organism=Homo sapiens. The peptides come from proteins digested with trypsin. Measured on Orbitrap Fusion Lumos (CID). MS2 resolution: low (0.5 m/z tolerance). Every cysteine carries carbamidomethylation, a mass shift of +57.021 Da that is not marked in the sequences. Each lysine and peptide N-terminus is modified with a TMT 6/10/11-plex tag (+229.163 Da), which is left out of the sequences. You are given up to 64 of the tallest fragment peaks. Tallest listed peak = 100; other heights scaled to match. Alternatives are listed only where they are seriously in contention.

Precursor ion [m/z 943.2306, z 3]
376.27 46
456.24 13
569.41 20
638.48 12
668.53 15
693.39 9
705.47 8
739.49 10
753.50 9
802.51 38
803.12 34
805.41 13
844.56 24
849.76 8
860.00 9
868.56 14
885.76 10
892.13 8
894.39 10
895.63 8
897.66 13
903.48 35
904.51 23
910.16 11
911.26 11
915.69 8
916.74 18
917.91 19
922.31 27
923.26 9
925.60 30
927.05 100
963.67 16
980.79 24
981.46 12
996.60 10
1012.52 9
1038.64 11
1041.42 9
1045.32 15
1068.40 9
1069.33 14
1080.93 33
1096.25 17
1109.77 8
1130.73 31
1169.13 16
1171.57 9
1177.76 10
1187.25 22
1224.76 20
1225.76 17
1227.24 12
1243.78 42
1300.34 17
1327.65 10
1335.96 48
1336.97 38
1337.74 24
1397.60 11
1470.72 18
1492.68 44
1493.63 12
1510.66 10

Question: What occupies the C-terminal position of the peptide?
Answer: Lysine, symbol K.

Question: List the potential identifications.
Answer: IIIVAEGAIDTQNKPITSEK
Assignment confidence: very strong

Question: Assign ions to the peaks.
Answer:
376.27	y1
693.39	y4
903.48	y6
802.51	y10^2
860.00	y11^2
916.74	y12^2
980.79	y14^2
1045.32	y15^2
1080.93	y16^2
456.24	b2
569.41	b3
668.53	b4
739.49	b5
868.56	b6
925.60	b7
996.60	b8
1224.76	b10
1068.40	b16^2
1177.76	y18-H2O^2
1109.77	b9 or b17-H2O^2
904.51	y6 13C
1225.76	b10 13C